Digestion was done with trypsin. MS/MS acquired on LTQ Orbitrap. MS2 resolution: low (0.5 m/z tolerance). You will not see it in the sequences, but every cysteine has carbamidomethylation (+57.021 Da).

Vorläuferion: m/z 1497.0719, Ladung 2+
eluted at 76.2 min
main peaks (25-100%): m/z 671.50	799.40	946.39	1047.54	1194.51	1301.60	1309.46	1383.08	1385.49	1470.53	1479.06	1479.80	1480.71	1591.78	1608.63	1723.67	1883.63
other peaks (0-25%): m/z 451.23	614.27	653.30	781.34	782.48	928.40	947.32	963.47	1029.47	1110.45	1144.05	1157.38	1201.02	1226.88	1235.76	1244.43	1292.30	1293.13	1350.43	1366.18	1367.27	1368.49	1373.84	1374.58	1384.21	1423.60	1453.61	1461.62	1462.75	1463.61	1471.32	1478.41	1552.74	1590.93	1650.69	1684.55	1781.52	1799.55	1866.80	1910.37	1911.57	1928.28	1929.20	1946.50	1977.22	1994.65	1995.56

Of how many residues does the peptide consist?
25 residues in total.

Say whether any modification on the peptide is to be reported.
None.

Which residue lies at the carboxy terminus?
Lysine, symbol K.

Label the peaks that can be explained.
451.23 [y4], 614.27 [y5 +Y], 671.50 [y6 +G], 799.40 [y7 +Q], 946.39 [y8 +F], 1047.54 [y9 +T], 1194.51 [y10 +F], 1309.46 [y11 +D], 1423.60 [y12 +N], 1480.71 [y13 +G], 1608.63 [y14 +Q], 1723.67 [y15 +D], 1883.63 [y16 +C], 1144.05 [y19^2+ +NCE], 1201.02 [y20^2+ +N], 1244.43 [y21^2+ +S], 1301.60 [y22^2+ +N], 1383.08 [y23^2+ +Y], 1110.45 [b9], 1385.49 [b11 +CD], 1684.55 [b14 +QGN], 1799.55 [b15 +D], 1946.50 [b16 +F], 653.30 [y6-18], 781.34 [y7-18], 928.40 [y8-18], 1029.47 [y9-18], 1866.80 [y16-17], 1994.65 [y17-18], 963.47 [b8-18], 1552.74 [b13-18], 1781.52 [b15-18], 947.32 [y8 13C], 1995.56 [y17-18 13C]

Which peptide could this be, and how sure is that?
1. EVYNSNNCECDQGNDFTFQGYSCGK (0.99)

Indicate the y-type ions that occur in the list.
y4, y5, y6, y7, y8, y9, y10, y11, y12, y13, y14, y15, y16, y19, y20, y21, y22 and y23.

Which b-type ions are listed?
b9, b11, b14, b15 and b16.

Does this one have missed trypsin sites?
No, none.